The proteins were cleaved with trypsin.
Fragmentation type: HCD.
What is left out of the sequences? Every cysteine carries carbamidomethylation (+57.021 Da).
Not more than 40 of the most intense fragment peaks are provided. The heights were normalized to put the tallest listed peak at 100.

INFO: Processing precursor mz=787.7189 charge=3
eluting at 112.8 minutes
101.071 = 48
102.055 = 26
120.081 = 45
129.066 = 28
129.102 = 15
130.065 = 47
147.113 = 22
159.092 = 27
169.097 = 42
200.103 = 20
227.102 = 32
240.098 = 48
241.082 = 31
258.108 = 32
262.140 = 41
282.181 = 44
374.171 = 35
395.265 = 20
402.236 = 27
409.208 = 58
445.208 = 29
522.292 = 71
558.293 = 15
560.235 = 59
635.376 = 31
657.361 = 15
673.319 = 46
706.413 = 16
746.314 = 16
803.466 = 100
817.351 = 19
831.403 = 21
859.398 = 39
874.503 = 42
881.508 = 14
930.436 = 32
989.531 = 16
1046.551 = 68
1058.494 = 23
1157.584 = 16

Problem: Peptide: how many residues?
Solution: 21 amino acid residues.

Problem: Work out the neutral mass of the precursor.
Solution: 2360.135 Da, i.e. (m/z − 1.00728) × 3.

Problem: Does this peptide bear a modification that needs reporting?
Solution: No.

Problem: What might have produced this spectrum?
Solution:
#1 LPEFADWAQEQGDAPAILFDK	99%

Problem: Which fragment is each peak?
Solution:
- Imm-Q, 101.07
- Imm-E, 102.06
- Imm-F, 120.08
- y1-H2O, 129.10
- y1, 147.11
- Imm-W, 159.09
- int(AP), 169.10
- int(AQ), 200.10
- int(PE), 227.10
- int(QE-H2O), 240.10
- int(QE), 258.11
- y2, 262.14
- int(PAI), 282.18
- int(PEF), 374.17
- int(PAIL), 395.27
- y7^2, 402.24
- y3, 409.21
- int(PEFA), 445.21
- y4, 522.29
- b5, 558.29
- int(PEFAD), 560.24
- y5, 635.38
- int(PAILFD), 657.36
- b6, 673.32
- y6, 706.41
- int(PEFADW), 746.31
- y7, 803.47
- a7, 831.40
- b7, 859.40
- y8, 874.50
- b8, 930.44
- y9, 989.53
- y10, 1046.55
- b9, 1058.49
- y11-NH3, 1157.58

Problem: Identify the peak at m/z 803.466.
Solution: m/z 803.466: y7, the last 7 residues (PAILFDK), charge 1+.